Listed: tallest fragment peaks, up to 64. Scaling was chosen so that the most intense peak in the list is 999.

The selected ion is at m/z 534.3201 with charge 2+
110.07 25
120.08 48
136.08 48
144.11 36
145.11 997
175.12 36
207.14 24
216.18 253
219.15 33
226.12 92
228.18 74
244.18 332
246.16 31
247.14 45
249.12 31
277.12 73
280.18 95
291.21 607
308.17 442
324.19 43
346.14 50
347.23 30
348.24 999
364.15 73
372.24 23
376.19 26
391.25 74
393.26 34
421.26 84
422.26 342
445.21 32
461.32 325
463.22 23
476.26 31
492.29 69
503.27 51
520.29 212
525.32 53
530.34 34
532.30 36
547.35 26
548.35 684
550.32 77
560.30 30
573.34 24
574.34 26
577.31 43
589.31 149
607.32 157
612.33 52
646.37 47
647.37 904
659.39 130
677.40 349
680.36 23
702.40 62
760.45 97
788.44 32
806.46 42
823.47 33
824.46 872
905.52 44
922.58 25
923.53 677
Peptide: [iTRAQ4plex]-VFESIGK[iTRAQ4plex] (high, 99%)
Mods: an iTRAQ 4-plex tag on the N-terminus and an iTRAQ 4-plex tag on K7
Chemical formula: C44[13C]6H82N10[15N]2O13
Precursor mass error: -0.9 ppm
Matched intensity: 63%
Bond coverage: 6 of 6
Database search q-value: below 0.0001
Measured neutral mass: 1066.626 Da
Order taken from the database: none
Ion assignments: F immonium at 120.08, tag ion at 145.11, a_1 at 216.18, b_1 at 244.18, FE-CO internal at 249.12, FE internal at 277.12, y_1 at 291.21, FES-H2O internal at 346.14, y_2 at 348.24, FES internal at 364.15, b_2 at 391.25, y_3 at 461.32, a_3 at 492.29, b_3 at 520.29, precursor-H2O 2+ at 525.32, y_4-H2O at 530.34, y_4 at 548.35, b_4-H2O at 589.31, b_4 at 607.32, y_5-H2O at 659.39, y_5 at 677.40, b_5-H2O at 702.40, y_6-H2O at 806.46, y_6 at 824.46

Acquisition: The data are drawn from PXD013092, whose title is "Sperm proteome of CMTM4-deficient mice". The sample derives from Mus musculus. Experimental condition: material: sperm; itraq mix: Cmtm4 knockout and wild type. Protein digestion was performed with trypsin. Measured on Q Exactive.